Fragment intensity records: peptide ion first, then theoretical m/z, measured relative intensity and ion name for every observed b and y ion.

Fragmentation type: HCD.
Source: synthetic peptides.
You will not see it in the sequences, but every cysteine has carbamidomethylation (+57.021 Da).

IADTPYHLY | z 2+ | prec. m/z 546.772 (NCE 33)
692.340 : 100 <y5>
432.224 : 89 <y3>
185.128 : 78 <b2>
979.452 : 73 <y8>
908.415 : 62 <y7>
793.388 : 46 <y6>
798.378 : 36 <b7>
300.155 : 35 <b3>
182.081 : 22 <y1>
595.287 : 17 <y4>
401.203 : 9 <b4>
295.165 : 8 <y2>
346.674 : 8 <y5++>
397.198 : 3 <y6++>

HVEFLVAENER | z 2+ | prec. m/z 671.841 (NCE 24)
1106.548 : 100 <y9>
237.135 : 76 <b2>
977.505 : 24 <y8>
717.353 : 21 <y6>
1205.616 : 21 <y10>
618.284 : 18 <y5>
626.330 : 15 <b5>
830.437 : 15 <y7>
366.177 : 12 <b3>
725.398 : 12 <b6>
513.246 : 9 <b4>
418.204 : 6 <y3>
547.247 : 6 <y4>
175.119 : 3 <y1>
796.435 : 3 <b7>

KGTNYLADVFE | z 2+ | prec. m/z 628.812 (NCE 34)
295.129 : 100 <y2>
148.060 : 80 <y1>
863.426 : 71 <b8>
962.494 : 65 <b9>
677.362 : 14 <b6>
748.399 : 14 <b7>
564.278 : 13 <b5>
1109.563 : 8 <b10>
339.184 : 4 <b6++>
374.703 : 4 <b7++>
432.217 : 4 <b8++>
401.214 : 3 <b4>
287.171 : 2 <b3>

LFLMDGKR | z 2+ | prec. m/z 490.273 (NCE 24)
719.387 : 100 <y6>
261.160 : 53 <b2>
606.303 : 48 <y5>
360.197 : 35 <y6++>
433.731 : 35 <y7++>
475.262 : 18 <y4>
866.455 : 14 <y7>
374.244 : 13 <b3>
360.235 : 11 <y3>
175.119 : 4 <y1>
620.311 : 1 <b5>

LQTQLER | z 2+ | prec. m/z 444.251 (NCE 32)
646.352 : 100 <y5>
242.150 : 16 <b2>
774.410 : 16 <y6>
175.119 : 15 <y1>
545.304 : 14 <y4>
417.246 : 12 <y3>
304.162 : 7 <y2>
343.198 : 3 <b3>

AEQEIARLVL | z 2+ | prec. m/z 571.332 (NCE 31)
571.393 : 100 <y5>
813.519 : 90 <y7>
684.477 : 76 <y6>
941.578 : 66 <y8>
399.709 : 52 <b7++>
201.087 : 50 <b2>
911.495 : 50 <b8>
798.410 : 37 <b7>
329.146 : 26 <b3>
458.188 : 22 <b4>
500.355 : 20 <y4>
132.102 : 19 <y1>
1010.563 : 13 <b9>
231.170 : 11 <y2>
456.251 : 7 <b8++>
471.293 : 2 <y8++>
642.309 : 2 <b6>
342.742 : 1 <y6++>